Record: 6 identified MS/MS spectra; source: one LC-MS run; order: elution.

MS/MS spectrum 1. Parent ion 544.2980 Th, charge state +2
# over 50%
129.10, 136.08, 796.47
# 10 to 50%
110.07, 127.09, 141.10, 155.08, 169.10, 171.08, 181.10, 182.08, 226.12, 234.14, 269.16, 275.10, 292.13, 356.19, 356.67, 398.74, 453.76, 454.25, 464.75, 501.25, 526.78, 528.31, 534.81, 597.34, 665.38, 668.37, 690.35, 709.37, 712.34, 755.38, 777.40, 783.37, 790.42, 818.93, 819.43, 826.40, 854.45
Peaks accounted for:
m/z 269.16: y2
m/z 356.19: y3
m/z 597.34: y5
m/z 668.37: y6
m/z 796.47: y7
m/z 398.74: y7^2+
m/z 292.13: b2
m/z 819.43: b7
m/z 453.76: y8-18^2+
m/z 454.25: y8-17^2+
m/z 275.10: b2-17
m/z 110.07: Imm-H
m/z 136.08: Imm-Y
Putative peptide: YQKALQSHL
Confidence: 99%
Alternatives: none in contention
Modified residues: none
Intensity explained: 47%
From protein: CLIP-associating protein 1 (CLASP1, Q7Z460)
Taxon: Homo sapiens
Neutral mass: 1086.581 Da

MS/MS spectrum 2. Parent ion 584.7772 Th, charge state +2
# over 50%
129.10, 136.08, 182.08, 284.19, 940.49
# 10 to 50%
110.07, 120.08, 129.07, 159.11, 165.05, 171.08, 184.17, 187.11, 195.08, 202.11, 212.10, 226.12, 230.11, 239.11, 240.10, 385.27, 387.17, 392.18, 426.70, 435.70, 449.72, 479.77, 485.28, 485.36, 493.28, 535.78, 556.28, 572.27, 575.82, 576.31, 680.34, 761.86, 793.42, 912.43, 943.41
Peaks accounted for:
m/z 182.08: y1
m/z 912.43: y7
m/z 239.11: b2-18
m/z 240.10: b2-17
m/z 387.17: b3-17
m/z 392.18: b6-18^2+
m/z 435.70: b7-18^2+
m/z 110.07: Imm-H
m/z 120.08: Imm-F
m/z 136.08: Imm-Y
Putative peptide: QQFLM(+15.99)HSVY
Confidence: 90%
Alternatives: none in contention
Modified residues: oxidation on M5
Intensity explained: 33%
From protein: BMP-2-inducible protein kinase (BMP2K, Q9NSY1)
Taxon: Homo sapiens
Neutral mass: 1167.540 Da

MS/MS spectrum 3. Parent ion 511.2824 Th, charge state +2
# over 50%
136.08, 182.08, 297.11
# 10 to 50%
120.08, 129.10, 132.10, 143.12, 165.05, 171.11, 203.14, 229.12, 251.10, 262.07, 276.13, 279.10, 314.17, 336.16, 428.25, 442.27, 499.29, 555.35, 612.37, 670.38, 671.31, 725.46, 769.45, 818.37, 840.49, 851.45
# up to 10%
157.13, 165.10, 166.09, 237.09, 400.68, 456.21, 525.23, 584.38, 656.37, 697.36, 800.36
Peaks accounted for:
m/z 182.08: y1
m/z 297.11: y2
m/z 851.45: y7
m/z 171.11: b2
m/z 428.25: b4
m/z 499.29: b5
m/z 612.37: b6
m/z 725.46: b7
m/z 840.49: b8
m/z 279.10: y2-18
m/z 143.12: a2
m/z 584.38: a6
m/z 229.12: internal LD
m/z 314.17: internal EAL
m/z 442.27: internal KEAL
m/z 136.08: Imm-Y
Putative peptide: AVKEALLDY
Confidence: 99%
Alternatives: none in contention
Modified residues: none
Intensity explained: 56%
From protein: Cytochrome P450 2E1 (CYP2E1, P05181)
Taxon: Homo sapiens
Neutral mass: 1020.550 Da

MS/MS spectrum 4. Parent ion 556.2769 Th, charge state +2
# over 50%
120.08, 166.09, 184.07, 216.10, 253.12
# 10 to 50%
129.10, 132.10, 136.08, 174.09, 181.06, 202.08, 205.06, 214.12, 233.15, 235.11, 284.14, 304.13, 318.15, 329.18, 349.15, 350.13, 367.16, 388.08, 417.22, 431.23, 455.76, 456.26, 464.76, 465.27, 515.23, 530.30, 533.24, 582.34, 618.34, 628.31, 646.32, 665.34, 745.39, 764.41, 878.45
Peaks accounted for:
m/z 166.09: y1
m/z 253.12: y2
m/z 367.16: y3
m/z 216.10: b2
m/z 329.18: b3
m/z 533.24: b5
m/z 646.32: b6
m/z 745.39: b7
m/z 235.11: y2-18
m/z 349.15: y3-18
m/z 350.13: y3-17
m/z 878.45: y8-18
m/z 515.23: b5-18
m/z 628.31: b6-18
m/z 174.09: internal NS-28
m/z 184.07: internal NS-18
m/z 202.08: internal NS
m/z 205.06: internal GM(+15.99)
m/z 214.12: internal VN
m/z 318.15: internal IGM(+15.99)
m/z 417.22: internal GM(+15.99)IV
m/z 431.23: internal IGM(+15.99)I
m/z 120.08: Imm-F
Putative peptide: SQIGM(+15.99)IVNSF
Confidence: 99%
Alternatives: none in contention
Modified residues: oxidation on M5
Intensity explained: 73%
From protein: Bile salt export pump (ABCB11, O95342)
Taxon: Homo sapiens
Neutral mass: 1110.539 Da

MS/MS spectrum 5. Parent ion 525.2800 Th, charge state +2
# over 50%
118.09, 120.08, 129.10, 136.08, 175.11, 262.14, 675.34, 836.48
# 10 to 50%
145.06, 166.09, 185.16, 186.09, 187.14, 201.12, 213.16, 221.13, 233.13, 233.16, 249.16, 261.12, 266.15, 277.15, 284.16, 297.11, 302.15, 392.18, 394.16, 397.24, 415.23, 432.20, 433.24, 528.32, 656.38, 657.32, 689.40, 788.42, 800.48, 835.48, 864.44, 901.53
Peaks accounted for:
m/z 118.09: y1
m/z 175.11: y2
m/z 262.14: y3
m/z 277.15: b2
m/z 392.18: b3
m/z 675.34: b6
m/z 788.42: b7
m/z 657.32: b6-18
m/z 249.16: a2
m/z 266.15: internal PSV-18
m/z 284.16: internal PSV
m/z 397.24: internal PSVL
m/z 136.08: Imm-Y
Putative peptide: YLDPSVLSGV
Confidence: 99%
Alternatives: none in contention
Modified residues: none
Intensity explained: 40%
From protein: ADP-ribosylation factor-like protein 6-interacting protein 1 (ARL6IP1, Q15041)
Taxon: Homo sapiens
Neutral mass: 1048.545 Da

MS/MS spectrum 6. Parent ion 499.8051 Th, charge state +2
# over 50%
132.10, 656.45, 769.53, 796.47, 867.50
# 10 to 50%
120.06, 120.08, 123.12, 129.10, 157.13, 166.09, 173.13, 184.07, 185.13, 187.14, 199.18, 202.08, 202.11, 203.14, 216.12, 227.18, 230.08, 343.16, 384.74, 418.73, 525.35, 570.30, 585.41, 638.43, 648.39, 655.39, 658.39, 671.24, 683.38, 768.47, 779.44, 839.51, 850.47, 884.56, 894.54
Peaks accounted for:
m/z 132.10: y1
m/z 203.14: y2
m/z 585.41: y5
m/z 656.45: y6
m/z 769.53: y7
m/z 884.56: y8
m/z 230.08: b2
m/z 343.16: b3
m/z 570.30: b5
m/z 683.38: b6
m/z 796.47: b7
m/z 867.50: b8
m/z 185.13: y2-18
m/z 779.44: b7-17
m/z 850.47: b8-17
m/z 202.08: a2
m/z 655.39: a6
m/z 768.47: a7
m/z 839.51: a8
m/z 199.18: internal IL-28
m/z 227.18: internal IL
Putative peptide: NDLARILAL
Confidence: 99%
Alternatives: none in contention
Modified residues: none
Intensity explained: 72%
From protein: Secretagogin (SCGN, O76038)
Taxon: Homo sapiens
Neutral mass: 997.596 Da

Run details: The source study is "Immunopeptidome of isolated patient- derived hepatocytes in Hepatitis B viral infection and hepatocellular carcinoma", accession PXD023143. Sampled organism(s): Homo sapiens. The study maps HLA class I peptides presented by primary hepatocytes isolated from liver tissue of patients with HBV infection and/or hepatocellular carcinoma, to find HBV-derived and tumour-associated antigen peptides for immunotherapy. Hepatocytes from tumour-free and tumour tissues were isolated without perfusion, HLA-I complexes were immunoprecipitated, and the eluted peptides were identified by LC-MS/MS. Conditions of this sample: extract: HLA-I bound peptides (immunoprecipitation). The spectra come from peptides that were not subjected to protease digestion. Instrument: Orbitrap Fusion Lumos (fragmentation by HCD).